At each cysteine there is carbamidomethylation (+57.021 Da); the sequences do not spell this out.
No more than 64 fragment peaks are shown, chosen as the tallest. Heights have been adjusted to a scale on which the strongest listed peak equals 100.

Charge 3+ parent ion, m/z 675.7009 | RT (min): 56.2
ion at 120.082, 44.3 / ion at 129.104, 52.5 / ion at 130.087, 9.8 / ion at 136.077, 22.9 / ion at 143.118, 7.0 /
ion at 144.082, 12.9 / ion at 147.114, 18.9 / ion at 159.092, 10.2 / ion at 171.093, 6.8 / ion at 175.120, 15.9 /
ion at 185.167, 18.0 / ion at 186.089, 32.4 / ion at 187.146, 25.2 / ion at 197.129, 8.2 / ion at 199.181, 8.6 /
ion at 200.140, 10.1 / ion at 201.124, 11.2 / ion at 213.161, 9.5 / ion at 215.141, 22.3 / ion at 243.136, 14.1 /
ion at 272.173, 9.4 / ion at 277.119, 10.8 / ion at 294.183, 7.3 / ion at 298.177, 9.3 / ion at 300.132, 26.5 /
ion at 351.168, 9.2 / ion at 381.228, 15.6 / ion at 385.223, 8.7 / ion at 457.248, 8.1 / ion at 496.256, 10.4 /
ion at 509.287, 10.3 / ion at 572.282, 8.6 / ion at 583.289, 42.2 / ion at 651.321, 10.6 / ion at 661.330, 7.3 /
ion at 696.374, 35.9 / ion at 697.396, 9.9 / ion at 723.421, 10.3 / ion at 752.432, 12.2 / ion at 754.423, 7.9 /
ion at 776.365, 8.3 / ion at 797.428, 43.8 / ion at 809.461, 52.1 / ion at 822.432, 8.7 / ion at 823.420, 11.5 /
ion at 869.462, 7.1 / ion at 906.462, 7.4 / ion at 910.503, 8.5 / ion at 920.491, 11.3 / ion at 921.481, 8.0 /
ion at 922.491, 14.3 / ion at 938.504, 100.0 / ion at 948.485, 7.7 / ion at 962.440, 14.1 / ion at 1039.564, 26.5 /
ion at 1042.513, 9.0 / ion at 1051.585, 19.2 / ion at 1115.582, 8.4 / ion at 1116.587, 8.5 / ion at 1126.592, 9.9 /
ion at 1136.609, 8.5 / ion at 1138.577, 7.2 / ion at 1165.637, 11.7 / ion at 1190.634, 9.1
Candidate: KLEIGPNFSEIPKDYFK (secure, 99%)
Modified residues: none
Calculated monoisotopic mass: 2024.0619 Da
Matched intensity: 29%
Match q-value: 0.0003
Order not shown by the fragments: K1-N7, P12-K13
Annotation:
ion at 120.082, 44.3 immonium F / ion at 129.104, 52.5 y1-18 / ion at 130.087, 9.8 y1-17 / ion at 136.077, 22.9 immonium Y / ion at 143.118, 7.0 unassigned /
ion at 144.082, 12.9 unassigned / ion at 147.114, 18.9 y1 / ion at 159.092, 10.2 unassigned / ion at 171.093, 6.8 unassigned / ion at 175.120, 15.9 unassigned /
ion at 185.167, 18.0 unassigned / ion at 186.089, 32.4 unassigned / ion at 187.146, 25.2 unassigned / ion at 197.129, 8.2 unassigned / ion at 199.181, 8.6 unassigned /
ion at 200.140, 10.1 unassigned / ion at 201.124, 11.2 unassigned / ion at 213.161, 9.5 unassigned / ion at 215.141, 22.3 unassigned / ion at 243.136, 14.1 unassigned /
ion at 272.173, 9.4 unassigned / ion at 277.119, 10.8 unassigned / ion at 294.183, 7.3 y2 / ion at 298.177, 9.3 unassigned / ion at 300.132, 26.5 unassigned /
ion at 351.168, 9.2 unassigned / ion at 381.228, 15.6 unassigned / ion at 385.223, 8.7 unassigned / ion at 457.248, 8.1 y3 / ion at 496.256, 10.4 unassigned /
ion at 509.287, 10.3 unassigned / ion at 572.282, 8.6 y4 / ion at 583.289, 42.2 unassigned / ion at 651.321, 10.6 int(PKDYF) / ion at 661.330, 7.3 unassigned /
ion at 696.374, 35.9 unassigned / ion at 697.396, 9.9 unassigned / ion at 723.421, 10.3 unassigned / ion at 752.432, 12.2 b7 / ion at 754.423, 7.9 unassigned /
ion at 776.365, 8.3 unassigned / ion at 797.428, 43.8 y6 / ion at 809.461, 52.1 unassigned / ion at 822.432, 8.7 unassigned / ion at 823.420, 11.5 unassigned /
ion at 869.462, 7.1 unassigned / ion at 906.462, 7.4 unassigned / ion at 910.503, 8.5 y7 / ion at 920.491, 11.3 unassigned / ion at 921.481, 8.0 unassigned /
ion at 922.491, 14.3 unassigned / ion at 938.504, 100.0 unassigned / ion at 948.485, 7.7 unassigned / ion at 962.440, 14.1 unassigned / ion at 1039.564, 26.5 y8 /
ion at 1042.513, 9.0 unassigned / ion at 1051.585, 19.2 unassigned / ion at 1115.582, 8.4 b10 / ion at 1116.587, 8.5 b10 isotope / ion at 1126.592, 9.9 y9 /
ion at 1136.609, 8.5 unassigned / ion at 1138.577, 7.2 unassigned / ion at 1165.637, 11.7 unassigned / ion at 1190.634, 9.1 unassigned

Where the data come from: Enzymatic digestion was performed using trypsin. These are HCD spectra acquired on Orbitrap Fusion Lumos.